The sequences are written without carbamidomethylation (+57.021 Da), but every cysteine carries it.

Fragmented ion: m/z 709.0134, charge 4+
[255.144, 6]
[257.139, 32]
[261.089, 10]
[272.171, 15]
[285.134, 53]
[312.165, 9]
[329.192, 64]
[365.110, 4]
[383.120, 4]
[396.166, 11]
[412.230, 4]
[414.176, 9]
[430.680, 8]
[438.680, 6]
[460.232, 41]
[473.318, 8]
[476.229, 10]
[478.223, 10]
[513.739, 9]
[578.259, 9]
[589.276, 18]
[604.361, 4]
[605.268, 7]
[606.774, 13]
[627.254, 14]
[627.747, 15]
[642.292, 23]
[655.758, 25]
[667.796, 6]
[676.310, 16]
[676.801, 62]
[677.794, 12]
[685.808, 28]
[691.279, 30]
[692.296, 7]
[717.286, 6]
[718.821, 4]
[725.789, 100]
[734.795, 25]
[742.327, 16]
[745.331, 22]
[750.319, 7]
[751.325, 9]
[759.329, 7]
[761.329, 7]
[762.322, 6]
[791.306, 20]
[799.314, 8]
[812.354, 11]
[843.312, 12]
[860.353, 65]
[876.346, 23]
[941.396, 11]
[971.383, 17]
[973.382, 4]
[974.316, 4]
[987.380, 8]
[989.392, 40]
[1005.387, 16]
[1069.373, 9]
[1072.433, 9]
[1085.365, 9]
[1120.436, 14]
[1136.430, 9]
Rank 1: HFES[Phospho]TGRASAEGASMM[Oxidation]EDS[Phospho]SEMGPR [weak]; else HFESTGRAS[Phospho]AEGASMM[Oxidation]EDS[Phospho]SEMGPR [weak]; else HFEST[Phospho]GRASAEGASMM[Oxidation]EDS[Phospho]SEMGPR [very weak]
These differ only in where the modification sits.
Fragment assignments for the first candidate: y2-NH3 255.144 | a2 257.139 | EM internal 261.089 | y2 272.171 | b2 285.134 | y3-NH3 312.165 | y3 329.192 | b3-H2O 396.166 | b3 414.176 | y8-H3PO4++ 430.680 | y4 460.232 | b9-H3PO4++ 478.223 | b10-H3PO4++ 513.739 | b11-H3PO4++ 578.259 | y5 589.276 | b12-H3PO4++ 606.774 | b11++ 627.254 | b11++ iso1 627.747 | b13-H3PO4++ 642.292 | b12++ 655.758 | y6 676.310 | b14-H3PO4++ 685.808 | b13++ 691.279 | b14-H2O++ 725.789 | b14++ 734.795 | y7-H3PO4 745.331 | b15-H3PO4++ 751.325 | b15-H2O++ 791.306 | y7 843.312 | y8-H3PO4 860.353 | y9-H3PO4 989.392 | y9-H2O 1069.373 | y10-H3PO4 1136.430

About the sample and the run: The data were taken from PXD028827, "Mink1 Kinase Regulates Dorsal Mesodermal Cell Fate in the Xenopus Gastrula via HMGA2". Sample organism: Xenopus tropicalis. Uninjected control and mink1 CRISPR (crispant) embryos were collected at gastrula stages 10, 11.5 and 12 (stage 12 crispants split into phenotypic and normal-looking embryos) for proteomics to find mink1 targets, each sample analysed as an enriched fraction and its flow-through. The sample: material: whole embryo lysate, soluble fraction; genotype: mink1 crispant; treatment: Cas9 with mink1 sgRNA injection; time: stage 12. The instrument used was LTQ Orbitrap Elite.